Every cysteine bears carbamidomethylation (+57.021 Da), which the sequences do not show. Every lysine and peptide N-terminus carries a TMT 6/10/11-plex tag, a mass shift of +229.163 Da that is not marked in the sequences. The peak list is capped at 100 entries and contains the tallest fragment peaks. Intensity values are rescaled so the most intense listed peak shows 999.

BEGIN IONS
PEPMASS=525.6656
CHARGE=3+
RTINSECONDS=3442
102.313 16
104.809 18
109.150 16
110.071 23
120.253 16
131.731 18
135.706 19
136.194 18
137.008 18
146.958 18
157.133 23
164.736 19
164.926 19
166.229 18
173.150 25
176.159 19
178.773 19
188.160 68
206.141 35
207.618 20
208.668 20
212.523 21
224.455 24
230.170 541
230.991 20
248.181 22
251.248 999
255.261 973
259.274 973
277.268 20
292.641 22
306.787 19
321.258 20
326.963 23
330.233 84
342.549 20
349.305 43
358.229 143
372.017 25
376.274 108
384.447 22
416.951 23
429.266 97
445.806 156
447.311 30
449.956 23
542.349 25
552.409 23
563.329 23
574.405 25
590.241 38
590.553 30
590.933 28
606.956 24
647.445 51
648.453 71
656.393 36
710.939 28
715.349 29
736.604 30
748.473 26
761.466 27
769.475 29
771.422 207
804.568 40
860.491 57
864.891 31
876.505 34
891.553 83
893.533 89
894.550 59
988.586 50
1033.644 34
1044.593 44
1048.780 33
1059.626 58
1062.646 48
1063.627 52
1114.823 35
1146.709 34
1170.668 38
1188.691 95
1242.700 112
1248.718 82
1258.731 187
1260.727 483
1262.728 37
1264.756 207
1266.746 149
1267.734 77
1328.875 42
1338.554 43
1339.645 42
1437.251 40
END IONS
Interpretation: QALNDAKK (highly likely)
Modified residues: only the fixed ones
Chemical formula: C61[13C]12H126N15[15N]3O19
Mass error: -0.7 ppm
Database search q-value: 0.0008
Protein: Rootletin (MGAL_10B000947, A0A8B6DRF6)
Precursor neutral mass: 1573.975 Da
Residues the ladder does not order: A6-K7
Annotation: cleaved tag = 230.170; a1 = 330.233; b1 = 358.229; y1 = 376.274; b2 = 429.266; b3 = 542.349; b4 = 656.393; b5 = 771.422; y3 = 804.568; y5 = 1033.644; y6 = 1146.709

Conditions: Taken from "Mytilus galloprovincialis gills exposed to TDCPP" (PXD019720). Sample from Mytilus galloprovincialis. Recorded for this sample: run type: fraction series; material: gills; mixed conditions: control, solvent control (acetone) and TDCPP 10 µg/L at 7 and 28 days; extract: high pH reversed-phase peptide fraction; fraction: fraction 6. Peptides were produced with trypsin as the protease. MS instrument: LTQ Orbitrap Elite.